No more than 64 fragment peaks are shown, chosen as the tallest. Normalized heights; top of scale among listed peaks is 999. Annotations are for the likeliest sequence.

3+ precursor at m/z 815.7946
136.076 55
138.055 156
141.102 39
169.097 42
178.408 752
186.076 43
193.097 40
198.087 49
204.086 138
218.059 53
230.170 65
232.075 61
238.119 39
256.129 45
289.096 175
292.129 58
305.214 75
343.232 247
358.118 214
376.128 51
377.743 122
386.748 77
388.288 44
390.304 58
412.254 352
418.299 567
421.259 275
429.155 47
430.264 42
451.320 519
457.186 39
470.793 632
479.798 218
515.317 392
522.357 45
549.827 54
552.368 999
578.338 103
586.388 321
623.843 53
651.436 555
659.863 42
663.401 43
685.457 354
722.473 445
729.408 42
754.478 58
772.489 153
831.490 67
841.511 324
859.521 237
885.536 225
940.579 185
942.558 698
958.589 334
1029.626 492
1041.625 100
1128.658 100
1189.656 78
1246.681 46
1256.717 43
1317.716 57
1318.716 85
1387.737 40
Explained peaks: 451.320 (y1 +K[+304.2071]); 552.368 (y2 +T); 651.436 (y3 +V); 722.473 (y4 +A); 885.536 (y5 +Y); 942.558 (y6 +G); 1041.625 (y7 +V); 1128.658 (y8 +S); 1256.717 (y10 +GA); 418.299 (b1 +[+304.2071]-L); 586.388 (b3 +PA); 685.457 (b4 +V); 772.489 (b5 +S); 859.521 (b6 +S); 958.589 (b7 +V); 1029.626 (b8 +A); 1189.656 (b9 +C[+57.0215]); 1246.681 (b10 +G); 1317.716 (b11 +A); 754.478 (b5-H2O); 841.511 (b6-H2O); 940.579 (b7-H2O); 390.304 (a1); 141.102 (internal-PA-CO); 169.097 (internal-PA); 218.059 (internal-C[+57.0215]G); 232.075 (internal-AC[+57.0215]); 289.096 (internal-AC[+57.0215]G); 292.129 (internal-GYA); 376.128 (internal-C[+57.0215]GAS); 136.076 (imm. Y); 305.214 (tag ion); 1318.716 (b11 isotope)
Peptide candidates:
  [+304.2071]-LPAVSSVAC[+57.0215]GASVGYAVTK[+304.2071] - 99%
Modifications: a TMTpro tag on the N-terminus, carbamidomethylation on C9 and a TMTpro tag on K19 | Formula: C96[13C]14H183N23[15N]4O32S | Matched intensity: 63% | Bonds covered: 17 of 18 | Protein match: Regulator of chromosome condensation (RCC1, P18754) | Protein's organism: Homo sapiens

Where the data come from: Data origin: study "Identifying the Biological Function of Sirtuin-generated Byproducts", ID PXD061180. This one is from Homo sapiens. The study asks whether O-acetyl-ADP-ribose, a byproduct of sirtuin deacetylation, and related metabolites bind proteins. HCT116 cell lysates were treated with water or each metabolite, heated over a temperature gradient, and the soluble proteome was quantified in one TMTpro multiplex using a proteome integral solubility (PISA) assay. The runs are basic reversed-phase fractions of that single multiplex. Digested with trypsin. Peptides were fragmented with HCD and the spectra were recorded on Orbitrap Fusion Lumos.